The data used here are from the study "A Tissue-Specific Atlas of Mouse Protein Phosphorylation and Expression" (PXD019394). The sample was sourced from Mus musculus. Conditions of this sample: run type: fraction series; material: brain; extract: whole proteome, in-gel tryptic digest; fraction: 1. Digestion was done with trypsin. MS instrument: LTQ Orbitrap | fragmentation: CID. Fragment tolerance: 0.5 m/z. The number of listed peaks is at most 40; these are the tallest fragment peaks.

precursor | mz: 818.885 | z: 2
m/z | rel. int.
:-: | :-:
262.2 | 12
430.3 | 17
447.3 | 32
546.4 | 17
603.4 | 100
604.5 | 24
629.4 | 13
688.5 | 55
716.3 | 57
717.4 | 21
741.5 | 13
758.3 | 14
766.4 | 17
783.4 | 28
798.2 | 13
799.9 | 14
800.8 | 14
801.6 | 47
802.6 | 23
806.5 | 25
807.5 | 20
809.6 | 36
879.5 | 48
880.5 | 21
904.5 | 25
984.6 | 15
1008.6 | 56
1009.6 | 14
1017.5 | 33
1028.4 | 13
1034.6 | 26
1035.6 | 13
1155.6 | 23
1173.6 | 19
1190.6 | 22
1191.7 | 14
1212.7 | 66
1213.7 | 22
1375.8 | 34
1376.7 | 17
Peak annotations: 447.3 (y3) | 546.4 (y4) | 603.4 (y5) | 716.3 (y6) | 879.5 (y7) | 1008.6 (y8) | 1155.6 (y9) | 1212.7 (y10) | 1375.8 (y11) | 688.5 (y11++) | 262.2 (b2) | 629.4 (b5) | 758.3 (b6) | 1034.6 (b8) | 1190.6 (b10) | 430.3 (y3-NH3) | 904.5 (b7-NH3) | 1017.5 (b8-NH3) | 1173.6 (b10-NH3) | 809.6 (precursor-H2O++) | 604.5 (y5 M+1) | 717.4 (y6 M+1) | 880.5 (y7 M+1) | 1009.6 (y8 M+1) | 1035.6 (b8 M+1) | 1191.7 (b10 M+1) | 1213.7 (y10 M+1) | 1376.7 (y11 M+1)
Potential peptides: {"FNYGFEYLGVQD(cam)K": "65%", "FNYGFEYLGVQDK(cam)": "5%"}
Positional isomers that this scan does not fully resolve.